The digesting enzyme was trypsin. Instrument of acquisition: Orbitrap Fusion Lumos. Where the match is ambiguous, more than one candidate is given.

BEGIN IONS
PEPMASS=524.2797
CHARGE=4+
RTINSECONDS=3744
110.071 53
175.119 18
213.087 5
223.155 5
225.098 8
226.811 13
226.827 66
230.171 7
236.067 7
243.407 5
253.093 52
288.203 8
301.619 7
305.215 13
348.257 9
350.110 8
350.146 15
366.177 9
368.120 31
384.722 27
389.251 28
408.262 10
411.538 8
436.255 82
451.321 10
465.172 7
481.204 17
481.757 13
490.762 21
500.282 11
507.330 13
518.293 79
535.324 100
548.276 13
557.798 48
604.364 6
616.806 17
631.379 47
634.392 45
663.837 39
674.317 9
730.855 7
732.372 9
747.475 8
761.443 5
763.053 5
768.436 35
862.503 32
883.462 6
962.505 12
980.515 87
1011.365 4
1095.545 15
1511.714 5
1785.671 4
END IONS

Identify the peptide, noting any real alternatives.
[TMTpro]-MVVLDHDPDHIETLR
Estimated confidence: 0.99
Other possibilities: none

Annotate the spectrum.
  175.119 y1 +R
  288.203 y2 +L
  389.251 y3 +T
  518.293 y4 +E
  631.379 y5 +I
  768.436 y6 +H
  384.722 y6^2+
  883.462 y7 +D
  980.515 y8 +P
  490.762 y8^2+
  1095.545 y9 +D
  548.276 y9^2+
  616.806 y10^2+ +H
  411.538 y10^3+
  674.317 y11^2+ +D
  730.855 y12^2+ +L
  436.255 b1 +[TMTpro]-M
  535.324 b2 +V
  634.392 b3 +V
  747.475 b4 +L
  862.503 b5 +D
  500.282 b6^2+ +H
  557.798 b7^2+ +D
  663.837 b9^2+ +PD
  732.372 b10^2+ +H
  962.505 y8-H2O
  481.757 y8-H2O^2+
  408.262 a1
  507.330 a2
  213.087 int DP
  225.098 int DH-CO
  253.093 int DH
  350.146 int HDP
  366.177 int LDH
  368.120 int DHD
  465.172 int DHDP
  481.204 int LDHD
  110.071 immonium H
  305.215 intact tag

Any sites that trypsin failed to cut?
Zero.

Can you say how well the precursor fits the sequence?
Calculated m/z: 524.2798; error: -0.2 ppm.